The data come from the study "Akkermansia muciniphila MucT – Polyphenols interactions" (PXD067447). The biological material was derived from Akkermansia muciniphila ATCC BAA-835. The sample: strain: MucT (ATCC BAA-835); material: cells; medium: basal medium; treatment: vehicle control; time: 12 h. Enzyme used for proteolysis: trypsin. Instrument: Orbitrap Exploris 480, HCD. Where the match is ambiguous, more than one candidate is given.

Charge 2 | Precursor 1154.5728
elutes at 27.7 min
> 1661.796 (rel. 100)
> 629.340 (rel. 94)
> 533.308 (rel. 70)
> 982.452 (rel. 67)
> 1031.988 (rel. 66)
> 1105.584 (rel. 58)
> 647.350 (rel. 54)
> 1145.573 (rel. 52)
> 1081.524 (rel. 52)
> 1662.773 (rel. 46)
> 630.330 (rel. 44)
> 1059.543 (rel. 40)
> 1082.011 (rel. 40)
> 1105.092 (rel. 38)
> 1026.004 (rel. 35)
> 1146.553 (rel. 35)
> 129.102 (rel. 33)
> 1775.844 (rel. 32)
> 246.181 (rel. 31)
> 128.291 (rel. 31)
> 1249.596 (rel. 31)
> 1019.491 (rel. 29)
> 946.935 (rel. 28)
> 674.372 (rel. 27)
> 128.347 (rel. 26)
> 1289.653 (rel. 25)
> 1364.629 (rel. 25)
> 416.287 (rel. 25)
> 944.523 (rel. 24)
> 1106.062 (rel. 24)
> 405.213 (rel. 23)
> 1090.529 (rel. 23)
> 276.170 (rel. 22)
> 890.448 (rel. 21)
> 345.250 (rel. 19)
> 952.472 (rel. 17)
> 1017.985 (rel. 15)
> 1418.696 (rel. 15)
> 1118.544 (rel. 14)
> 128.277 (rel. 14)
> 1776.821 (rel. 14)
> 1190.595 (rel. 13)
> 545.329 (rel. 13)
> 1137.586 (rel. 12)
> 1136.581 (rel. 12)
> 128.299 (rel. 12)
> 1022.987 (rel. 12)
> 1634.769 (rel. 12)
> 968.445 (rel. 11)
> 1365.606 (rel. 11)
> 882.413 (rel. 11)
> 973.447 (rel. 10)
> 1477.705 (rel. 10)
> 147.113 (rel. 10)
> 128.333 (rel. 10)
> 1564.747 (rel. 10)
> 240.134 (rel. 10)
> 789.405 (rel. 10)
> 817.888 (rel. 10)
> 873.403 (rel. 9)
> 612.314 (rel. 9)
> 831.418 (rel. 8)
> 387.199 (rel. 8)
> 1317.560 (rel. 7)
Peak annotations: 129.102 [y1-H2O], 147.113 [y1], 240.134 [b2-H2O], 246.181 [y2], 276.170 [int FK], 345.250 [y3], 387.199 [b3-H2O], 405.213 [b3], 416.287 [y4], 533.308 [b4], 545.329 [y5], 629.340 [b5-H2O], 630.330 [b5-NH3], 647.350 [b5], 674.372 [y6], 789.405 [y7], 817.888 [b14++], 882.413 [b15++], 890.448 [y8], 944.523 [b8], 946.935 [b16++], 952.472 [y17++], 973.447 [b17-H2O++], 982.452 [b17++], 1019.491 [y9], 1022.987 [b18-H2O++], 1026.004 [y18++], 1031.988 [b18++], 1059.543 [b9], 1081.524 [b19++], 1082.011 [y19-NH3++], 1090.529 [y19++], 1118.544 [y10], 1145.573 [precursor-H2O++], 1190.595 [b10], 1249.596 [y11], 1289.653 [b11], 1364.629 [y12], 1418.696 [b12], 1477.705 [y13], 1564.747 [y14], 1634.769 [b14], 1661.796 [y15], 1775.844 [y16]
Putative peptide: KEFKNPSLDMVETDEEAVVK (almost certain, 99%)
PTMs: none | Theoretical neutral mass: 2307.1304 Da | Error: +0.3 ppm | Bonds covered: 19 of 19 | Protein's organism: Akkermansia muciniphila | Neutral mass: 2307.131 Da